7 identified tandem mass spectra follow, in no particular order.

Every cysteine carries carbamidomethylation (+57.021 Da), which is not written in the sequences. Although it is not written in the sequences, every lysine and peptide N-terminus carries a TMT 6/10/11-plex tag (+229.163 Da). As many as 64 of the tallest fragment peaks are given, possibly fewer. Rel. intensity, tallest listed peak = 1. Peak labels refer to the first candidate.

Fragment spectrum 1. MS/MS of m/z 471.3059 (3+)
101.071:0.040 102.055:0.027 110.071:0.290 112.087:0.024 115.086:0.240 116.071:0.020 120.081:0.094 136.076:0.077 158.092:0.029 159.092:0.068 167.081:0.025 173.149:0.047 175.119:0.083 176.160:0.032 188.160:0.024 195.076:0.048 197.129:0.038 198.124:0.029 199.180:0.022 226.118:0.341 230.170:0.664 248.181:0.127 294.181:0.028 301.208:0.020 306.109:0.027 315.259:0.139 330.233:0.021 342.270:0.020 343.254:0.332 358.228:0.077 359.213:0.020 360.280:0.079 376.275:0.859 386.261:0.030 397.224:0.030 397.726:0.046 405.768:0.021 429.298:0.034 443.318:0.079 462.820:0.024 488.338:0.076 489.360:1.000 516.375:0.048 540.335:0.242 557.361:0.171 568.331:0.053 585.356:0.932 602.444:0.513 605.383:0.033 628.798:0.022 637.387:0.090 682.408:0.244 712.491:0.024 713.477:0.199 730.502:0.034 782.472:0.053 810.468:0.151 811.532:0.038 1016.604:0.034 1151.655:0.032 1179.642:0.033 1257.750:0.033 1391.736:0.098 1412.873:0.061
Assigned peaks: 376.275 (y1), 489.360 (y2), 602.444 (y3), 730.502 (y4), 343.254 (b1), 585.356 (b3), 682.408 (b4), 810.468 (b5), 712.491 (y4-18), 713.477 (y4-17), 405.768 (y5-17^2), 568.331 (b3-17), 315.259 (a1), 443.318 (a2), 557.361 (a3), 782.472 (a5), 198.124 (internal PQ-28), 226.118 (internal PQ), 101.071 (immonium Q), 230.170 (whole tag)
Peptide: IQNPQILK
Match probability: 99%
Other contenders: n/a
Molecular formula: C59[13C]8H116N14[15N]2O16; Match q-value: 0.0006

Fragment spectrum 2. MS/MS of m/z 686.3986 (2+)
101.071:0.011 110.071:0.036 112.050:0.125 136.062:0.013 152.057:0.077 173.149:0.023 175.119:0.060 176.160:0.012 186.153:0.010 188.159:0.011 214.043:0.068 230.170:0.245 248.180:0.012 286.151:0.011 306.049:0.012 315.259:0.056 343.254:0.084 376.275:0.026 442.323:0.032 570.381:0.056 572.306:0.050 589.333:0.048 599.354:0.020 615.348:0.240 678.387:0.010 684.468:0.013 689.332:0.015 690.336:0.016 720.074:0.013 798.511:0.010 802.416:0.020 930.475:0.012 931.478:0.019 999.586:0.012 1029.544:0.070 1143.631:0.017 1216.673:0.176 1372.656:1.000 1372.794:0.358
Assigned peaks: 175.119 (y1), 689.332 (y7), 802.416 (y8), 930.475 (y9), 1029.544 (y10), 343.254 (b1), 442.323 (b2), 570.381 (b3), 286.151 (y2-17), 315.259 (a1), 101.071 (immonium Q), 230.170 (whole tag)
Peptide: IVQLGGSNAQR
Match probability: 90%
Other contenders: n/a
Molecular formula: C55[13C]4H103N18[15N]O18; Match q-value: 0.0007

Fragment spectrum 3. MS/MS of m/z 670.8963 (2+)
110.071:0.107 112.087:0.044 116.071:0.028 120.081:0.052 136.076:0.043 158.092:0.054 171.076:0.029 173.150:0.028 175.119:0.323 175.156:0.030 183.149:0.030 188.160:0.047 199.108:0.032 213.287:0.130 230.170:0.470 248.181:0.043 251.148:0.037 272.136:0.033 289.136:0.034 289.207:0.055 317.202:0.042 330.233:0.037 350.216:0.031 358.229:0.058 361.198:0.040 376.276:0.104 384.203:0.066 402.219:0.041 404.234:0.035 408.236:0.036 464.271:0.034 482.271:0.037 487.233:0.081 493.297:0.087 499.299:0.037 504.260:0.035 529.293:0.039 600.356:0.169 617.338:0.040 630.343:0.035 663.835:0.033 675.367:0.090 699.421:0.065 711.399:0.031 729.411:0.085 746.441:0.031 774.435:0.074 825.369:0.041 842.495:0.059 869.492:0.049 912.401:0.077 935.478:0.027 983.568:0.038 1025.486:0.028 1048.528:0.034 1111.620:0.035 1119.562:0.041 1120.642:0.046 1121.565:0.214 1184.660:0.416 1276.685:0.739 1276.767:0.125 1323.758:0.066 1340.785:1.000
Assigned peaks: 175.119 (y1), 499.299 (y4), 699.421 (y6), 350.216 (y6^2), 983.568 (y9), 358.229 (b1), 529.293 (b3), 729.411 (b5), 842.495 (b6), 158.092 (y1-17), 272.136 (y2-17), 482.271 (y4-17), 711.399 (b5-18), 330.233 (a1), 1340.785 (p), 112.087 (immonium R-17), 230.170 (whole tag)
Peptide: QGNLSLPLNR
Match probability: 90%
Other contenders: n/a
Molecular formula: C55[13C]4H102N17[15N]O17; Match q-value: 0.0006

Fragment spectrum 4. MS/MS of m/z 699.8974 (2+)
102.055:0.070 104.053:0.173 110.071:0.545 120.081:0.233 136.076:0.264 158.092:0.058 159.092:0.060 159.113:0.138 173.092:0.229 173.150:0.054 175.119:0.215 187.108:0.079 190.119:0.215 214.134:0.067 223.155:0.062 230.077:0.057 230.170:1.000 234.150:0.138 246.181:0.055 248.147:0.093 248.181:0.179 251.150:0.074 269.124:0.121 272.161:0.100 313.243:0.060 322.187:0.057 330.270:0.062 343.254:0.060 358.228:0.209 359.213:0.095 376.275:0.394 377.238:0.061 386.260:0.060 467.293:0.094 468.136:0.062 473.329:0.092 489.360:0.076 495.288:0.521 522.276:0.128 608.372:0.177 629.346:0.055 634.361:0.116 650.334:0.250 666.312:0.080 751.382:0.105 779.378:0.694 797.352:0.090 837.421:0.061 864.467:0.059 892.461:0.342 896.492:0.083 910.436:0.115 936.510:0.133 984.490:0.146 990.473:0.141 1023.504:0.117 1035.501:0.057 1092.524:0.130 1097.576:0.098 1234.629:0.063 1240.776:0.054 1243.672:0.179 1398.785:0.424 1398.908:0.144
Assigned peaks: 376.275 (y1), 489.360 (y2), 377.238 (b1), 666.312 (b3), 797.352 (b4), 910.436 (b5), 1398.785 (p), 102.055 (immonium E), 104.053 (immonium M), 120.081 (immonium F), 230.170 (whole tag)
Peptide: FCEMLIK
Match probability: 90%
Other contenders: n/a
Molecular formula: C58[13C]8H109N11[15N]2O15S2; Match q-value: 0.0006

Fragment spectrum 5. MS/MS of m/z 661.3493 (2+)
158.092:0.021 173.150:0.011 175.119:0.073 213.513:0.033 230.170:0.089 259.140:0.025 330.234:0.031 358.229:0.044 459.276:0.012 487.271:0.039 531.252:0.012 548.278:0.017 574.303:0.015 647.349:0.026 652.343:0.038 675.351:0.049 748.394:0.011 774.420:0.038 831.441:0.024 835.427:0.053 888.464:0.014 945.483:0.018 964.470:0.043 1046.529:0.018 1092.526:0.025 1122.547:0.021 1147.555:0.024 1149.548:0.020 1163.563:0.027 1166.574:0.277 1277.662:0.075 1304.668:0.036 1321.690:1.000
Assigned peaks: 175.119 (y1), 548.278 (y6), 647.349 (y7), 748.394 (y8), 835.427 (y9), 964.470 (y10), 358.229 (b1), 487.271 (b2), 574.303 (b3), 675.351 (b4), 774.420 (b5), 831.441 (b6), 888.464 (b7), 945.483 (b8), 1046.529 (b9), 158.092 (y1-17), 259.140 (y2-17), 531.252 (y6-17), 330.234 (a1), 459.276 (a2), 652.343 (p-18^2), 1321.690 (p), 230.170 (whole tag)
Peptide: QESTVGGGTTR
Match probability: 99%
Other contenders: n/a
Molecular formula: C50[13C]4H93N16[15N]O21; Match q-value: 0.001

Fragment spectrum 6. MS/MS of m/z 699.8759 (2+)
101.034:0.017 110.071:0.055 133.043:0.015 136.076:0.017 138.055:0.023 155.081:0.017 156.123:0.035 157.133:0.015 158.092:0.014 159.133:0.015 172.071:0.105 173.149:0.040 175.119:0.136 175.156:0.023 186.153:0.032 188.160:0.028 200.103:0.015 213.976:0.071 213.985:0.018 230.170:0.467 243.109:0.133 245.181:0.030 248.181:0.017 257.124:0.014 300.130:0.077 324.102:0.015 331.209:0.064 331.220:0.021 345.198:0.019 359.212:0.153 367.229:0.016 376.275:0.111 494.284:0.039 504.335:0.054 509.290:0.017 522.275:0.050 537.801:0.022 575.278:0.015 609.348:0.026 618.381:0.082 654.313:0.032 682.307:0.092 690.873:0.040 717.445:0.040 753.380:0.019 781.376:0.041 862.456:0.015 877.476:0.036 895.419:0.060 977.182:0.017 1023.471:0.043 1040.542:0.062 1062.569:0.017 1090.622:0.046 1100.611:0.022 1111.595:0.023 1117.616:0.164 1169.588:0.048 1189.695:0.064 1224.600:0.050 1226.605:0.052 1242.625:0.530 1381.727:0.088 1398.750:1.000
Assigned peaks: 376.275 (y1), 504.335 (y2), 618.381 (y3), 717.445 (y4), 877.476 (y5), 1040.542 (y6), 359.212 (b1), 522.275 (b2), 682.307 (b3), 781.376 (b4), 895.419 (b5), 1023.471 (b6), 331.220 (a1), 494.284 (a2), 654.313 (a3), 753.380 (a4), 690.873 (p-18^2), 1398.750 (p), 133.043 (immonium C(cam)), 136.076 (immonium Y), 230.170 (whole tag)
Peptide: EYCVNQK
Match probability: 99%
Other contenders: n/a
Molecular formula: C55[13C]8H101N13[15N]2O18S; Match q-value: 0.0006

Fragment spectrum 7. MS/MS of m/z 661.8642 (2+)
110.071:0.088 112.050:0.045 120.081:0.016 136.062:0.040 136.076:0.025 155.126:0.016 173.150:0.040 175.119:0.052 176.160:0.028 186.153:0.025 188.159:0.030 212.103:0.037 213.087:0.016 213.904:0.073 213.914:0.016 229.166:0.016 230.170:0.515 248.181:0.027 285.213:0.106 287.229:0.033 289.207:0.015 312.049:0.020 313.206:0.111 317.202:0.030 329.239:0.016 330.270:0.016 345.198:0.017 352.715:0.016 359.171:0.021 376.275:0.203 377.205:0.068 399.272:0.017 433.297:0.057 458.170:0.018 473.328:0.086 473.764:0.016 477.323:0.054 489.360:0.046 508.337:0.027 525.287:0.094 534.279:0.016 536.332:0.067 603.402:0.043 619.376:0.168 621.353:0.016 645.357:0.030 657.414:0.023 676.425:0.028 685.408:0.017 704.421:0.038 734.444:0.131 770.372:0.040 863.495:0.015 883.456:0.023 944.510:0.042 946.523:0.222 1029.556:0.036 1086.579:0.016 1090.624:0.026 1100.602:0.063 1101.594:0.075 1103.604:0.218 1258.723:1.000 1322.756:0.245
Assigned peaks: 376.275 (y1), 489.360 (y2), 603.402 (y3), 734.444 (y4), 946.523 (y6), 473.764 (y6^2), 377.205 (b1), 525.287 (b3-64), 770.372 (b5-64), 883.456 (b6-64), 230.170 (whole tag)
Peptide: M[Oxidation]PDMNIK
Match probability: 99%
Other contenders: n/a
Molecular formula: C51[13C]8H101N11[15N]2O16S2; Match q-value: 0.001

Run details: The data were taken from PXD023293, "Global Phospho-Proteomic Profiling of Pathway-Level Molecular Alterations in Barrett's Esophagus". Sample organism: Homo sapiens. Enzyme: trypsin. Mass spectrometer used: Q Exactive HF-X. Peaks come from MaxQuant's processed lists, in which most multiply charged fragments are given as 1+.